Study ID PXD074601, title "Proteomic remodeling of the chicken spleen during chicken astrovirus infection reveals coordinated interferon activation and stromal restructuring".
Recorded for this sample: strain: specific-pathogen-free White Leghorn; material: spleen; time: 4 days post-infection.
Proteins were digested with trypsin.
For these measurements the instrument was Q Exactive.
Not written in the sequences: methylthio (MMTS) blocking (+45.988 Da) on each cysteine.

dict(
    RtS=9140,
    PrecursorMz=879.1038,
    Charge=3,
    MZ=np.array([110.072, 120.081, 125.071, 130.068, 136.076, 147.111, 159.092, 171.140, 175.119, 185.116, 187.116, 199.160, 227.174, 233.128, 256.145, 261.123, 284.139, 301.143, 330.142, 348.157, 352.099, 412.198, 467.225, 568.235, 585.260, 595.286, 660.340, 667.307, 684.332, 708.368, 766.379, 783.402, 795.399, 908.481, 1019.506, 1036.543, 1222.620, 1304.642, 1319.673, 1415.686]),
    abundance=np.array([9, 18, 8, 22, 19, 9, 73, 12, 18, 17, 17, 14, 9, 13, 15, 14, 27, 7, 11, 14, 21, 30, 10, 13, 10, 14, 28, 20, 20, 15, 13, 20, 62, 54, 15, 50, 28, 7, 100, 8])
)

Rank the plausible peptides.
  VVNGQDAVPYSWPWQISLQYER (almost certain, 99%)

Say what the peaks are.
{"136.076": "Y immonium", "159.092": "W immonium", "175.119": "y1", "233.128": "int PY-CO", "256.145": "int WP-CO", "261.123": "int PY", "284.139": "int WP", "348.157": "int PYS", "412.198": "int PWQ", "467.225": "y3", "595.286": "y4", "660.340": "y10^2", "667.307": "b7-NH3", "684.332": "b7", "708.368": "y5", "766.379": "b8-NH3", "783.402": "b8", "795.399": "y6", "908.481": "y7", "1036.543": "y8", "1222.620": "y9", "1319.673": "y10"}

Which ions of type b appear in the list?
b7 and b8.

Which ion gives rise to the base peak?
m/z 1319.673, ion y10, the last 10 residues (PWQISLQYER), charge 1+.

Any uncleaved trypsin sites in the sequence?
The peptide contains none.

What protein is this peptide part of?
Chymotrypsin like elastase 3B (CELA3B, A0A8V0YWP8), residues 77 to 98.